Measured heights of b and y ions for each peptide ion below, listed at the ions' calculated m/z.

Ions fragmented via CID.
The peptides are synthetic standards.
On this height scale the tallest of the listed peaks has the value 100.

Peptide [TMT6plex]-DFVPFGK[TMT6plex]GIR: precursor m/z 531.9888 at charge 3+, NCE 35
175.119 17 y1
288.203 2 y2
345.224 48 y3
351.745 3 y4^2
380.256 8 y5^2
453.790 3 y6^2
492.266 41 b2
502.316 52 y7^2
551.850 12 y8^2
591.334 100 b3
625.371 82 b7^2
653.882 56 b8^2
688.387 3 b4
702.482 2 y4
710.424 68 b9^2
759.504 4 y5
835.455 4 b5
892.477 1 b6
906.572 3 y6
1003.625 18 y7

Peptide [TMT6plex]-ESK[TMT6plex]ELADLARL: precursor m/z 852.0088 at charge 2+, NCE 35
359.213 22 b1
472.324 71 y4
523.318 3 b5^2
558.837 4 b6^2
587.351 6 y5
616.350 40 b7^2
629.390 3 y9^2
658.388 10 y6
672.892 75 b8^2
708.411 18 b9^2
771.472 21 y7
786.461 49 b10^2
803.503 5 b3
900.515 4 y8
932.545 18 b4
1045.629 8 b5
1116.667 8 b6
1231.693 100 b7
1257.773 1 y9
1344.805 13 y10
1415.815 4 b9

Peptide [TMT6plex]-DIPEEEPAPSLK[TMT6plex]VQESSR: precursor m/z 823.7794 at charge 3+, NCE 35
345.197 54 b1
349.183 10 y3
458.281 48 b2
478.226 4 y4
531.809 3 y7^2
555.334 3 b3
588.351 6 y8^2
606.284 6 y5
631.867 1 y9^2
680.393 90 y10^2
684.377 23 b4
705.353 10 y6
715.912 7 y11^2
764.438 100 y12^2
813.419 9 b5
828.960 25 y13^2
882.993 11 b12^2
893.481 17 y14^2
932.527 7 b13^2
942.462 67 b6
958.002 4 y15^2
996.556 8 b14^2
1006.529 98 y16^2
1039.515 4 b7
1061.078 12 b15^2
1062.610 34 y7
1104.594 3 b16^2
1110.552 20 b8
1148.110 14 b17^2
1175.695 3 y8
1262.727 4 y9
1294.636 1 b10
1359.779 22 y10
1407.720 1 b11
1430.816 3 y11
1527.869 11 y12

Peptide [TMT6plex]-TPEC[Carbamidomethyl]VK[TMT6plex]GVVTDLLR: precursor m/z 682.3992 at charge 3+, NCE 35
258.661 1 y4^2
288.203 2 y2
331.218 14 b1
401.287 34 y3
516.314 9 y4
557.313 6 b3
587.339 10 b6^2
615.393 10 y9^2
617.362 6 y5
665.384 19 b8^2
714.918 10 b9^2
716.430 8 y6
717.344 4 b4
744.942 14 y11^2
765.442 4 b10^2
809.463 2 y12^2
815.499 7 y7
816.412 4 b5
822.955 100 b11^2
857.990 75 y13^2
872.520 7 y8
879.497 21 b12^2
936.039 11 b13^2
1488.877 1 y11

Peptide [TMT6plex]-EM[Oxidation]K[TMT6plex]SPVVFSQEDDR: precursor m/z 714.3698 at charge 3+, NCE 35
290.146 38 y2
331.641 2 y5^2
359.213 3 b1
405.173 5 y3
432.257 3 b3^2
475.773 9 b4^2
534.215 1 y4
573.833 18 b6^2
623.367 17 b7^2
662.274 2 y5
696.902 10 b8^2
740.418 1 b9^2
749.306 6 y6
804.447 4 b10^2
818.431 1 y12^2
868.968 10 b11^2
891.948 7 y13^2
896.374 10 y7
926.482 100 b12^2
950.538 2 b4
983.995 46 b13^2
995.443 8 y8
1191.564 4 y10
1278.596 2 y11

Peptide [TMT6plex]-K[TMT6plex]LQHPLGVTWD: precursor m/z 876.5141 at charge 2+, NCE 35
320.124 1 y2
421.172 1 y3
531.845 10 b5^2
587.428 18 b1
588.387 32 b6^2
616.898 54 b7^2
666.432 100 b8^2
690.346 3 y6
700.512 12 b2
716.956 17 b9^2
787.398 61 y7
809.995 40 b10^2
828.571 36 b3
924.457 6 y8
965.630 92 b4
1062.682 1 b5
1165.600 4 y10
1175.766 6 b6
1232.788 2 b7
1331.856 3 b8

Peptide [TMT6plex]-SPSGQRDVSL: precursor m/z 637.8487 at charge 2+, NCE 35
219.134 3 y2
317.202 32 b1
318.202 2 y3
414.255 1 b2
421.738 12 b6^2
431.225 2 y8^2
479.251 100 b7^2
479.751 6 y9^2
501.287 10 b3
528.785 15 b8^2
558.308 11 b4
572.301 36 b9^2
589.330 3 y5
686.367 14 b5
774.410 5 y7
861.442 4 y8
958.495 89 y9
1056.564 1 b8

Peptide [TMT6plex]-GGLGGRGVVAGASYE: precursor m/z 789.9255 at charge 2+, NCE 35
287.192 5 b1
311.124 7 y2
344.213 5 b2
392.735 5 b7^2
398.156 3 y3
442.269 6 b8^2
457.297 10 b3
469.193 2 y4
491.803 17 b9^2
504.759 2 y10^2
514.319 3 b4
526.214 2 y5
527.322 16 b10^2
555.833 35 b11^2
571.340 4 b5
591.351 49 b12^2
597.251 4 y6
618.323 1 y13^2
634.867 100 b13^2
696.320 4 y7
716.399 76 b14^2
727.441 12 b6
883.531 9 b8
982.600 22 b9
1008.511 2 y10
1053.637 14 b10
1065.532 5 y11
1110.658 5 b11
1122.554 18 y12
1181.695 17 b12
1235.638 3 y13
1268.727 10 b13
1292.659 7 y14

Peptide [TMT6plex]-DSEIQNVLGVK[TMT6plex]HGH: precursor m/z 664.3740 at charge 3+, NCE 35
213.098 12 y2
345.197 25 b1
350.157 21 y3
354.211 12 y4^2
403.745 8 y5^2
432.229 35 b2
488.798 20 y7^2
538.332 11 y8^2
561.272 66 b3
595.354 17 y9^2
674.356 46 b4
707.415 47 y4
715.925 8 y11^2
780.446 5 y12^2
802.414 45 b5
806.483 20 y5
821.482 100 b11^2
823.962 12 y13^2
863.505 85 y6
890.012 87 b12^2
916.457 68 b6
918.523 98 b13^2
976.589 49 y7
1015.526 38 b7
1075.657 4 y8
1128.610 21 b8
1185.631 10 b9
1189.700 4 y9
1284.700 7 b10